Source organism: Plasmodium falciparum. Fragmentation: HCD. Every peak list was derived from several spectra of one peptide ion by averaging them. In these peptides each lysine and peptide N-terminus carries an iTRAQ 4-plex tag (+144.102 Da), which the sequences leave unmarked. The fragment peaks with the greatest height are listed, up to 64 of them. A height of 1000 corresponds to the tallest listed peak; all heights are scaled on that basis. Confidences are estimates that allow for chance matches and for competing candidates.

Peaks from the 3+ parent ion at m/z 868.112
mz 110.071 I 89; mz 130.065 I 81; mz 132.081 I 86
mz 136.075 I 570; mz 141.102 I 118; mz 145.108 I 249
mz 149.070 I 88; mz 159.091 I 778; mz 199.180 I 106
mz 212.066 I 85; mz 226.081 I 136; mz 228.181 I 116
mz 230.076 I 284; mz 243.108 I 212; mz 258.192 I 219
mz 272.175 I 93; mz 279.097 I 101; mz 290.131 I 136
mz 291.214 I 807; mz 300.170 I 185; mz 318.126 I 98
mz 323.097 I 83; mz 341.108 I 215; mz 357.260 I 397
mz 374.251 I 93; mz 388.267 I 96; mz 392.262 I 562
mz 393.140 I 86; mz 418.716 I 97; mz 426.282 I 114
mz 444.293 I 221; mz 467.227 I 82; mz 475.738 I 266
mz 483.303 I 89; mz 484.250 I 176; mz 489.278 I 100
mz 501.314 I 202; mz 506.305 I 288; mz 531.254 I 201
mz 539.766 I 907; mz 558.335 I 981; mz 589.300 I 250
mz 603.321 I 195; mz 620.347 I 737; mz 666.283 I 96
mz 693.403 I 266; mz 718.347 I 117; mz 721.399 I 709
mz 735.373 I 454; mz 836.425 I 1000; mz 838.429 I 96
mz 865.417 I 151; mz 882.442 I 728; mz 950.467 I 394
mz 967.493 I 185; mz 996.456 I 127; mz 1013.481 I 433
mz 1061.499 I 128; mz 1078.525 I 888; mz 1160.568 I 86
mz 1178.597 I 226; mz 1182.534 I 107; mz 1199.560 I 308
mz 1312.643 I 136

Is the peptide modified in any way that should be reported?
Nope.

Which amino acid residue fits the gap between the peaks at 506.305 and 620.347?
The gap equals 114.042 and corresponds to asparagine (N), which has a residue mass of 114.043.

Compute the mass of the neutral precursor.
The value is 2601.314 Da, the product of (m/z − 1.00728) and 3.

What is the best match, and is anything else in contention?
LVSGGYDNQVIIWMFDNNTK (confidence 0.99)

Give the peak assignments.
136.075 imm(Y); 145.108 tag ion; 159.091 imm(W); 230.076 internal-DN; 243.108 internal-NQ; 258.192 b1; 272.175 internal-IW-CO; 279.097 internal-YD; 290.131 internal-WM-CO; 291.214 y1; 300.170 internal-IW; 318.126 internal-WM; 357.260 b2; 374.251 y2-H2O; 392.262 y2; 393.140 internal-YDN; 426.282 b3-H2O; 444.293 b3; 483.303 b4-H2O; 489.278 y3-NH3; 501.314 b4; 506.305 y3; 558.335 b5; 603.321 y4-NH3; 620.347 y4; 693.403 a6; 718.347 y5-NH3; 721.399 b6; 735.373 y5; 836.425 b7; 865.417 y6-NH3; 882.442 y6; 950.467 b8; 996.456 y7-NH3; 1013.481 y7; 1061.499 b9-NH3; 1078.525 b9; 1160.568 b10-NH3; 1182.534 y8-NH3; 1199.560 y8; 1312.643 y9

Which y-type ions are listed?
y1, y2, y3, y4, y5, y6, y7, y8 and y9.

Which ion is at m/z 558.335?
m/z: 558.335 | Ion: b5 | Description: the first 5 residues (LVSGG), charge 1+

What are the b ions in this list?
b1, b2, b3, b4, b5, b6, b7, b8 and b9.